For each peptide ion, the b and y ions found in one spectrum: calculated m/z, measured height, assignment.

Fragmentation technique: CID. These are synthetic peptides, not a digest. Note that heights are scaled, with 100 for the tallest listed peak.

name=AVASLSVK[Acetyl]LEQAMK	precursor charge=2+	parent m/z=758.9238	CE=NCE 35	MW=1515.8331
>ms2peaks
242.150 = 1 "b3"
278.153 = 12 "y2"
329.182 = 4 "b4"
349.190 = 34 "y3"
442.266 = 12 "b5"
456.282 = 1 "b9^2"
477.249 = 61 "y4"
494.778 = 3 "y8^2"
520.803 = 4 "b10^2"
529.298 = 8 "b6"
538.294 = 2 "y9^2"
584.832 = 2 "b11^2"
594.836 = 3 "y10^2"
606.292 = 65 "y5"
620.351 = 6 "b12^2"
628.366 = 13 "b7"
638.352 = 9 "y11^2"
673.871 = 18 "y12^2"
685.871 = 4 "b13^2"
719.376 = 63 "y6"
723.405 = 5 "y13^2"
798.472 = 19 "b8"
889.481 = 98 "y7"
911.556 = 30 "b9"
988.550 = 44 "y8"
1040.599 = 47 "b10"
1075.582 = 100 "y9"
1168.657 = 46 "b11"
1188.666 = 12 "y10"
1239.694 = 33 "b12"
1275.698 = 11 "y11"
1346.735 = 8 "y12"
1370.735 = 78 "b13"

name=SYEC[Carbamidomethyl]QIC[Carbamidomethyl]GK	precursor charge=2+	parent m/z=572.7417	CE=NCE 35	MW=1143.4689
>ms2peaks
204.134 = 15 "y2"
251.103 = 33 "b2"
364.165 = 68 "y3"
380.145 = 16 "b3"
447.694 = 40 "y7^2"
477.249 = 29 "y4"
529.226 = 10 "y8^2"
540.176 = 13 "b4"
605.308 = 19 "y5"
668.234 = 10 "b5"
765.338 = 70 "y6"
781.319 = 30 "b6"
894.381 = 100 "y7"
941.349 = 27 "b7"
998.371 = 5 "b8"

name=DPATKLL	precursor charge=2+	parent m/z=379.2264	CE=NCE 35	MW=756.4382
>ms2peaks
132.102 = 24 "y1"
213.087 = 40 "b2"
245.186 = 11 "y2"
257.137 = 2 "b5^2"
273.186 = 6 "y5^2"
284.124 = 39 "b3"
313.679 = 9 "b6^2"
321.713 = 70 "y6^2"
373.281 = 31 "y3"
385.172 = 10 "b4"
474.329 = 63 "y4"
513.267 = 16 "b5"
545.366 = 100 "y5"
626.351 = 47 "b6"

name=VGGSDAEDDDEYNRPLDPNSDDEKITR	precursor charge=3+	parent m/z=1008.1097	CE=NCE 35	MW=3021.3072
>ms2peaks
389.251 = 3 "y3"
416.178 = 6 "b5"
482.241 = 5 "y8^2"
487.215 = 2 "b6"
517.346 = 9 "y4"
539.262 = 3 "y9^2"
587.789 = 72 "y10^2"
616.257 = 4 "b7"
645.302 = 7 "y11^2"
646.388 = 27 "y5"
731.284 = 7 "b8"
750.370 = 14 "y13^2"
761.415 = 19 "y6"
762.298 = 10 "b14^2"
810.824 = 2 "b15^2"
828.421 = 14 "y14^2"
846.311 = 11 "b9"
867.366 = 4 "b16^2"
876.442 = 6 "y7"
885.442 = 12 "y15^2"
924.880 = 52 "b17^2"
961.338 = 9 "b10"
963.474 = 16 "y8"
966.974 = 20 "y16^2"
973.406 = 2 "b18^2"
1030.427 = 1 "b19^2"
1031.495 = 29 "y17^2"
1077.517 = 5 "y9"
1089.009 = 34 "y18^2"
1090.381 = 17 "b11"
1131.457 = 6 "b21^2"
1146.522 = 32 "y19^2"
1174.570 = 100 "y10"
1188.970 = 12 "b22^2"
1204.036 = 43 "y20^2"
1253.444 = 3 "b12"
1268.557 = 31 "y21^2"
1289.597 = 7 "y11"
1304.076 = 43 "y22^2"
1361.589 = 12 "y23^2"
1367.487 = 4 "b13"
1374.081 = 3 "b25^2"
1402.681 = 2 "y12"
1405.105 = 3 "y24^2"
1424.605 = 3 "b26^2"
1433.616 = 14 "y25^2"
1462.127 = 7 "y26^2"
1499.734 = 5 "y13"
1523.588 = 11 "b14"
1733.725 = 3 "b16"
1848.752 = 37 "b17"

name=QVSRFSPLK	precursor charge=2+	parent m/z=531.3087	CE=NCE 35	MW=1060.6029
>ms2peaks
228.134 = 3 "b2"
260.197 = 2 "y2"
315.166 = 2 "b3"
357.250 = 17 "y3"
374.229 = 1 "y6^2"
401.714 = 9 "b7^2"
417.745 = 5 "y7^2"
444.282 = 11 "y4"
458.256 = 14 "b8^2"
467.279 = 44 "y8^2"
471.267 = 5 "b4"
591.350 = 5 "y5"
618.336 = 4 "b5"
705.368 = 22 "b6"
802.421 = 2 "b7"
834.483 = 13 "y7"
915.505 = 36 "b8"
933.552 = 100 "y8"

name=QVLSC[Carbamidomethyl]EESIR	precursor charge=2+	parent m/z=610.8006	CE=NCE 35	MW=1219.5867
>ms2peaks
175.119 = 5 "y1"
228.134 = 20 "b2"
288.203 = 10 "y2"
341.218 = 16 "b3"
375.235 = 45 "y3"
397.179 = 10 "y6^2"
428.250 = 6 "b4"
440.695 = 51 "y7^2"
497.237 = 72 "y8^2"
504.278 = 37 "y4"
546.771 = 3 "y9^2"
588.281 = 6 "b5"
633.320 = 43 "y5"
717.324 = 4 "b6"
793.351 = 56 "y6"
846.366 = 6 "b7"
880.383 = 100 "y7"
933.398 = 2 "b8"
993.467 = 80 "y8"
1046.482 = 4 "b9"
1092.535 = 1 "y9"

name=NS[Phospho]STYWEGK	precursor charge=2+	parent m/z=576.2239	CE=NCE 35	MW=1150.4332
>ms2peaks
204.134 = 30 "y2"
260.132 = 3 "y4^2"
282.049 = 19 "b2"
333.177 = 29 "y3"
341.663 = 3 "y5^2"
369.081 = 4 "b3"
392.187 = 1 "y6^2"
470.128 = 20 "b4"
519.256 = 100 "y4"
633.192 = 6 "b5"
682.320 = 47 "y5"
783.367 = 36 "y6"
819.271 = 5 "b6"
870.399 = 43 "y7"
948.313 = 14 "b7"
1005.335 = 3 "b8"
1037.398 = 4 "y8"

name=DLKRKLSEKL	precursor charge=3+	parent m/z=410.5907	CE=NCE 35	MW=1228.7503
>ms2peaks
132.102 = 17 "y1"
229.118 = 13 "b2"
260.197 = 9 "y2"
321.208 = 13 "b5^2"
357.213 = 26 "b3"
359.229 = 9 "y6^2"
377.750 = 22 "b6^2"
389.239 = 26 "y3"
437.279 = 17 "y7^2"
476.271 = 17 "y4"
485.788 = 39 "b8^2"
501.327 = 100 "y8^2"
513.314 = 4 "b4"
549.835 = 100 "b9^2"
557.869 = 9 "y9^2"
589.356 = 9 "y5"

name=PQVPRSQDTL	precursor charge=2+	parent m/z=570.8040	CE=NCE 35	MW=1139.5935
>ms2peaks
226.119 = 53 "b2"
233.150 = 3 "y2"
325.187 = 37 "b3"
397.219 = 2 "b7^2"
454.733 = 27 "b8^2"
458.248 = 1 "y8^2"
505.257 = 24 "b9^2"
522.278 = 2 "y9^2"
563.267 = 5 "y5"
578.341 = 2 "b5"
665.373 = 1 "b6"
719.368 = 2 "y6"
793.432 = 3 "b7"
816.421 = 100 "y7"
908.458 = 7 "b8"
915.489 = 48 "y8"
1009.506 = 2 "b9"
1043.548 = 4 "y9"

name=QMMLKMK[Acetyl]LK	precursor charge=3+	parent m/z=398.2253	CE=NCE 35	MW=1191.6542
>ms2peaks
147.113 = 3 "y1"
260.197 = 14 "y2"
281.175 = 14 "y4^2"
316.667 = 1 "b5^2"
345.223 = 65 "y5^2"
382.187 = 2 "b6^2"
401.765 = 7 "y6^2"
430.302 = 17 "y3"
467.240 = 100 "b7^2"
504.231 = 2 "b4"
523.782 = 9 "b8^2"
532.805 = 8 "y8^2"
561.343 = 28 "y4"
632.326 = 1 "b5"
689.438 = 1 "y5"
763.366 = 6 "b6"

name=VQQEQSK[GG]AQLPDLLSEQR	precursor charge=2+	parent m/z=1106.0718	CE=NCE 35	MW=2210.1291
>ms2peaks
432.220 = 1 "y3"
485.235 = 2 "b4"
519.252 = 12 "y4"
613.294 = 3 "b5"
632.336 = 7 "y5"
700.326 = 2 "b6"
745.420 = 17 "y6"
860.447 = 3 "y7"
928.479 = 2 "y15^2"
942.464 = 6 "b7"
957.500 = 100 "y8"
992.508 = 4 "y16^2"
1013.501 = 7 "b8"
1070.584 = 28 "y9"
1141.560 = 8 "b9"
1198.643 = 14 "y10"
1254.644 = 35 "b10"
1269.680 = 22 "y11"
1466.723 = 4 "b12"
1511.818 = 5 "y12"
1579.807 = 3 "b13"
1598.850 = 6 "y13"
1692.891 = 6 "b14"
1726.908 = 2 "y14"
1855.951 = 1 "y15"
1908.966 = 1 "b16"

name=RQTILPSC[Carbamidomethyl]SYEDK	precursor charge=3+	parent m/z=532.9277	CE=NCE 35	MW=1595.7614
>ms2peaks
250.153 = 6 "b4^2"
262.140 = 6 "y2"
285.167 = 1 "b2"
306.695 = 18 "b5^2"
355.221 = 3 "b6^2"
386.215 = 4 "b3"
391.182 = 2 "y3"
398.737 = 6 "b7^2"
401.158 = 2 "y6^2"
478.753 = 5 "b8^2"
493.200 = 72 "y8^2"
499.299 = 48 "b4"
522.269 = 4 "b9^2"
549.742 = 9 "y9^2"
554.246 = 3 "y4"
603.800 = 3 "b10^2"
612.383 = 100 "b5"
641.278 = 7 "y5"
668.322 = 4 "b11^2"
725.835 = 2 "b12^2"
801.308 = 5 "y6"
888.340 = 3 "y7"
985.393 = 22 "y8"
1098.477 = 1 "y9"